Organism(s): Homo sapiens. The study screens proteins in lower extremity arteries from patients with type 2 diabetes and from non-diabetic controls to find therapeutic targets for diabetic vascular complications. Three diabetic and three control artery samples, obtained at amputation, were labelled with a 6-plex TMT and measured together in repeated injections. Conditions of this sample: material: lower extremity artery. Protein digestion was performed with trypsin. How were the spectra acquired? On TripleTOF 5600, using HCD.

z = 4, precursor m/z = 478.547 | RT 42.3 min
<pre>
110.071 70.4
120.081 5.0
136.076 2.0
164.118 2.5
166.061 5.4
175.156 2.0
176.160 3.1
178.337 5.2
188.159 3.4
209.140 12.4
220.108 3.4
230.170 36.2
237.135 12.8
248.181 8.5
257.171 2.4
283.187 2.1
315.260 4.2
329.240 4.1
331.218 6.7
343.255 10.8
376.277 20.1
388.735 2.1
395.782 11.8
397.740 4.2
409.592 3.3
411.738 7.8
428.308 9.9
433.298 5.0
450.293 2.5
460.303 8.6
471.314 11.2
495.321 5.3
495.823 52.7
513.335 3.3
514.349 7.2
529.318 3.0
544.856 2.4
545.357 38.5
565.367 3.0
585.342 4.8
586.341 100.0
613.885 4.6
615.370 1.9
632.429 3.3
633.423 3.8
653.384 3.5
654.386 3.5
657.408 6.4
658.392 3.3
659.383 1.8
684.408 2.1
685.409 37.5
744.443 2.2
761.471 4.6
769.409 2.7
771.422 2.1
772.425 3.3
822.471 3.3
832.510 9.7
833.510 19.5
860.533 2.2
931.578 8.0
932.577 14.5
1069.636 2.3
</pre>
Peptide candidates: {"(+229.16)-LQDVHVAEGK(+229.16)K(+229.16)": "very high"}
Chemical formula: C77[13C]12H150N19[15N]3O23; Calculated monoisotopic mass: 1910.1558 Da; Explained intensity: 68%; Cleavages seen: 9 of 10; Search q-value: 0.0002; Protein: Myosin light chain kinase, smooth muscle (MYLK, Q15746); Location: 1104-1114
Marked peaks: 110.071 H immonium; 209.140 int(VH-CO); 230.170 cleaved tag; 237.135 int(VH); 315.260 a1; 343.255 b1; 376.277 y1; 395.782 y3^2+; 409.592 y7^3+; 411.738 b5^2+; 460.303 y4^2+; 471.314 b2; 495.823 y5^2+; 545.357 y6^2+; 586.341 b3; 613.885 y7^2+; 615.370 int(AEGK(+229.16)); 685.409 b4; 822.471 b5